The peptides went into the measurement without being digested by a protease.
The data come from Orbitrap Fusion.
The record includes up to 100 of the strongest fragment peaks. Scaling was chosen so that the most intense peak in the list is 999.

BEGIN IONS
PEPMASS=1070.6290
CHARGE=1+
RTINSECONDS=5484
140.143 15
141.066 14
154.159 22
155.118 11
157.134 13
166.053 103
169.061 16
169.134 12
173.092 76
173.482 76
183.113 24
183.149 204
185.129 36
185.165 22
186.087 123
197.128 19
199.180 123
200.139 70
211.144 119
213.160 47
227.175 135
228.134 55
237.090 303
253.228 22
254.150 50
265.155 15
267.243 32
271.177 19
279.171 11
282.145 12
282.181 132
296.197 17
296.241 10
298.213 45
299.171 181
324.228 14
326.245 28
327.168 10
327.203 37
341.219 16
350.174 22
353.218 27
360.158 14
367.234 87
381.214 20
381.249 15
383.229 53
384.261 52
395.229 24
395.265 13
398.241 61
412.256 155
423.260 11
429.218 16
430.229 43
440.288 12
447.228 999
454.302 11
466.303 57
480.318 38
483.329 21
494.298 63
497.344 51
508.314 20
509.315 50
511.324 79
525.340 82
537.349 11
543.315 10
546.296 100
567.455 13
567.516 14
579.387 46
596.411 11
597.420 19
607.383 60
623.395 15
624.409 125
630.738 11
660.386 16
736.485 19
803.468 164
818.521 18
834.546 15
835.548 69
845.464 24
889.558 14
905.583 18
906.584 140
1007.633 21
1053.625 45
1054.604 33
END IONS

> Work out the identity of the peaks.
| m/z | ion |
|---|---|
| 166.053 | y1 |
| 237.090 | y2 |
| 350.174 | y3 |
| 447.228 | y4 |
| 546.296 | y5 |
| 227.175 | b2 |
| 298.213 | b3 |
| 412.256 | b4 |
| 525.340 | b5 |
| 624.409 | b6 |
| 834.546 | b8 |
| 905.583 | b9 |
| 173.092 | y2-64 |
| 383.229 | y4-64 |
| 429.218 | y4-18 |
| 508.314 | b5-17 |
| 607.383 | b6-17 |
| 199.180 | a2 |
| 384.261 | a4 |
| 497.344 | a5 |
| 596.411 | a6 |
| 157.134 | internal-LA-28 |
| 169.134 | internal-VP-28 |
| 183.149 | internal-PI-28 |
| 185.129 | internal-LA |
| 185.165 | internal-IV-28 |
| 186.087 | internal-AN |
| 197.128 | internal-VP |
| 200.139 | internal-NI-28 |
| 211.144 | internal-PI |
| 213.160 | internal-IV |
| 228.134 | internal-NI |
| 282.181 | internal-PIA |
| 299.171 | internal-LAN |
| 327.203 | internal-NIV |
| 381.249 | internal-VPIA |
| 398.241 | internal-ANIV |

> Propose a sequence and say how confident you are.
LLANIVPIAM(ox) (0.99)

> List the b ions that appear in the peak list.
b2, b3, b4, b5, b6, b8 and b9.

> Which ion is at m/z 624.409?
What appears at m/z 624.409 is b6, namely the first 6 residues (LLANIV), charge 1+.

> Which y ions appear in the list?
y1, y2, y3, y4 and y5.